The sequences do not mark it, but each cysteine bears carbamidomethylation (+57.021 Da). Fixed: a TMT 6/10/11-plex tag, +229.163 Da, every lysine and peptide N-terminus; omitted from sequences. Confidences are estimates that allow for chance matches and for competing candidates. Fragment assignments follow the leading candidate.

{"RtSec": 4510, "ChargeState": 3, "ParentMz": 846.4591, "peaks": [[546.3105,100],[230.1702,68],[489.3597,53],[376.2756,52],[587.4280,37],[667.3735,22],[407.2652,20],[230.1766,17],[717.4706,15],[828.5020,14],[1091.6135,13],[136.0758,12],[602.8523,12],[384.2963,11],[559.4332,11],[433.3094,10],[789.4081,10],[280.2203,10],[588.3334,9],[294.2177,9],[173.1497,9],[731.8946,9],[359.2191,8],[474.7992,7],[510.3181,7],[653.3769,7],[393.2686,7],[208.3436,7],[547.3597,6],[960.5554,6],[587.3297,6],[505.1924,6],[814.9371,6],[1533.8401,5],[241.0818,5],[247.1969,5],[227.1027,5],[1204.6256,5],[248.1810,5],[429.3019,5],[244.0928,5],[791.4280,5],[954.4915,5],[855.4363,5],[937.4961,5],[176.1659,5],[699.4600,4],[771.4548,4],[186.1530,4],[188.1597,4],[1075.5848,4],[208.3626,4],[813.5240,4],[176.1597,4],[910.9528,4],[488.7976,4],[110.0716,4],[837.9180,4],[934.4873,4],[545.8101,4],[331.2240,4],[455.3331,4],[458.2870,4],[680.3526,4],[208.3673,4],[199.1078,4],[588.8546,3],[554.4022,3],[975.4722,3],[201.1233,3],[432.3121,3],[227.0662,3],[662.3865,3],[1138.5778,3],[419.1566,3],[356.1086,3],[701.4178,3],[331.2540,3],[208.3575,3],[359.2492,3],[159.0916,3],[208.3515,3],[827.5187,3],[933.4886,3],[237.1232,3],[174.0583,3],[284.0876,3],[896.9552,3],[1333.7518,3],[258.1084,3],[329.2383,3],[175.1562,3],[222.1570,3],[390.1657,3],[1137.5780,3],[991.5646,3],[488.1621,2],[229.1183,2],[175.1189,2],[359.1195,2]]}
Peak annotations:
376.2756,y1
489.3597,y2
717.4706,y4
960.5554,y6
1075.5848,y7
1204.6256,y8
587.4280,b1
294.2177,b1 2+
813.5240,b3
407.2652,b3 2+
488.7976,b4 2+
1091.6135,b5
546.3105,b5 2+
602.8523,b6 2+
1333.7518,b7
667.3735,b7 2+
731.8946,b8 2+
789.4081,b9 2+
910.9528,b11 2+
975.4722,b12 2+
359.2492,y1-NH3
699.4600,y4-H2O
827.5187,y5-H2O
828.5020,y5-NH3
837.9180,b10-H2O 2+
559.4332,a1
199.1078,PE-CO internal
201.1233,DL-CO internal
227.1027,PE internal
229.1183,DL internal
244.0928,DQ internal
258.1084,QE internal
359.1195,DDQ internal
390.1657,PEY internal
488.1621,EDDQ internal
505.1924,PEYD internal
136.0758,imm. Y
230.1702,intact tag
What it could be:
1. KPEYDLEEDDQEVLK (prob. 0.99)
Molecular formula: C104[13C]12H184N21[15N]3O38 | Calculated monoisotopic mass: 2536.3517 Da | Precursor mass error: +1.5 ppm | Cleavages seen: 12 of 14 | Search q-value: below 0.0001 | Protein: Origin recognition complex subunit 2 (ORC2, Q13416) | Protein's organism: Homo sapiens | Measured neutral mass: 2536.355 Da

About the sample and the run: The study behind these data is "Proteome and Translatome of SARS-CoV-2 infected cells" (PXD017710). The biological material was derived from Homo sapiens. Experimental condition: run type: fraction series; material: cells; fraction: 2. The peptides come from proteins digested with trypsin. Measured on Q Exactive HF (HCD).